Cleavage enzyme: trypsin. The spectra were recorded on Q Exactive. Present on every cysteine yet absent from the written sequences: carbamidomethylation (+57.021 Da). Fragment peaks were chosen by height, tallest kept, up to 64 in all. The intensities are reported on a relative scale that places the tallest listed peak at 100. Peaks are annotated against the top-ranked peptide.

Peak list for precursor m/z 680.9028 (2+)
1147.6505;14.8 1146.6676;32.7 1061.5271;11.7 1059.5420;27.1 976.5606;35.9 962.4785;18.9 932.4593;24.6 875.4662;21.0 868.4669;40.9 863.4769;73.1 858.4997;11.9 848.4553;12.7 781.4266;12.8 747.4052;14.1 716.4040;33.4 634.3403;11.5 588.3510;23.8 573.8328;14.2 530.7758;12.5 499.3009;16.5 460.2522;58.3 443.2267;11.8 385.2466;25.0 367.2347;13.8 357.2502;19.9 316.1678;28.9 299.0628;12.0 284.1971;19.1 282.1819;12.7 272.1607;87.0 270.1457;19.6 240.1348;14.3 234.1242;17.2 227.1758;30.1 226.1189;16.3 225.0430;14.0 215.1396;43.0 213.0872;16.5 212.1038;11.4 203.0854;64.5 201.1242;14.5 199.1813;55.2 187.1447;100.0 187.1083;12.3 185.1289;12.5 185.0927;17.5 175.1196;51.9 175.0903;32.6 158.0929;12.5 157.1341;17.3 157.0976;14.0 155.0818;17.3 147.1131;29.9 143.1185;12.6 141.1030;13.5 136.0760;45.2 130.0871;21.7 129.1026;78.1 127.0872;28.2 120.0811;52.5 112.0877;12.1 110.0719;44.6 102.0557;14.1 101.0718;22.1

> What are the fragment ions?
101.0718 = immonium Q; 112.0877 = immonium R-NH3; 120.0811 = immonium F; 158.0929 = y1-NH3; 175.1196 = y1; 187.1447 = a2; 215.1396 = b2; 272.1607 = b3; 284.1971 = internal-LGL; 357.2502 = a4; 367.2347 = b4-H2O; 385.2466 = b4; 443.2267 = y4-NH3; 460.2522 = y4; 573.8328 = y10^2; 588.3510 = y5; 716.4040 = y6; 863.4769 = y7; 976.5606 = y8; 1146.6676 = y10

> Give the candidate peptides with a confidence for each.
TLGLLFQKPSTR
Chance of being right: 0.99

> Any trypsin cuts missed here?
It has none.

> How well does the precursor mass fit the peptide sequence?
The mass error is +2.7 ppm, as the calculated m/z is 680.9010.